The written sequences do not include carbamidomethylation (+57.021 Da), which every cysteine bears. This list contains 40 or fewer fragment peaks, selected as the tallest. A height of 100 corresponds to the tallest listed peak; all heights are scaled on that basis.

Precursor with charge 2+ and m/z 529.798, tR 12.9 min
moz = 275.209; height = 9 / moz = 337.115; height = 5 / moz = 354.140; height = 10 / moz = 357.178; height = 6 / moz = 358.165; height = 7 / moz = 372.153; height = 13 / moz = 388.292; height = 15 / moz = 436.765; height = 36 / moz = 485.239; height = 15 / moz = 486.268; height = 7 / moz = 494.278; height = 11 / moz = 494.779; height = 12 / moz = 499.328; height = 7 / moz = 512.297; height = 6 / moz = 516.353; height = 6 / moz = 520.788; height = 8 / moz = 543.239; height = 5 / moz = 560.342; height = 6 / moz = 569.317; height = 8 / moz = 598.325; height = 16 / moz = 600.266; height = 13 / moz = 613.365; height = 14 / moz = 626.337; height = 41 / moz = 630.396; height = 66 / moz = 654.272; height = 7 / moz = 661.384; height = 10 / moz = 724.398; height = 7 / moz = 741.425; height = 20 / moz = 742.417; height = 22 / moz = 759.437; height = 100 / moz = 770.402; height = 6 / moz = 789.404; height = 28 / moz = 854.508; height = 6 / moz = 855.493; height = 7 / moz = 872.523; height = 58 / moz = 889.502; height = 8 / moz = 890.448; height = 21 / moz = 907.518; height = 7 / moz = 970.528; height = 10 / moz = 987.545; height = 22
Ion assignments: 759.437 (y6), 630.396 (y5), 872.523 (y7), 436.765 (y7^2), 742.417 (y6-NH3), 987.545 (y8), 741.425 (y6-H2O), 388.292 (y3), 485.239 (internal LENQ), 613.365 (y5-NH3), 372.153 (internal ENQ), 494.779 (y8^2 13C), 494.278 (y8^2), 354.140 (internal ENQ-H2O), 970.528 (y8-NH3), 275.209 (y2), 520.788 (p-H2O^2), 499.328 (y4-NH3), 855.493 (y7-NH3), 654.272 (b6-NH3), 516.353 (y4), 854.508 (y7-H2O), 357.178 (internal LEN), 543.239 (b5)
Hits: {"ADLENQLKK": "99%"}
Modified residues: none; Monoisotopic mass: 1057.5768 Da; Intensity explained: 71%; Bond coverage: 7 of 8; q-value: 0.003; Neutral mass: 1057.581 Da
Probably co-isolated: GLTYGGSHIR (2+, m/z 530.78): 512.297 (y4), 569.317 (y5), 626.337 (y6), 789.404 (y7), 890.448 (y8)

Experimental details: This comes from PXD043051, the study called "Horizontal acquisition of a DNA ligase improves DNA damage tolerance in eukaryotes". The material is from Adineta vaga. Recorded for this sample: material: whole animal soluble protein extract. Proteolytic enzyme: trypsin. What were the spectra measured on? timsTOF Pro.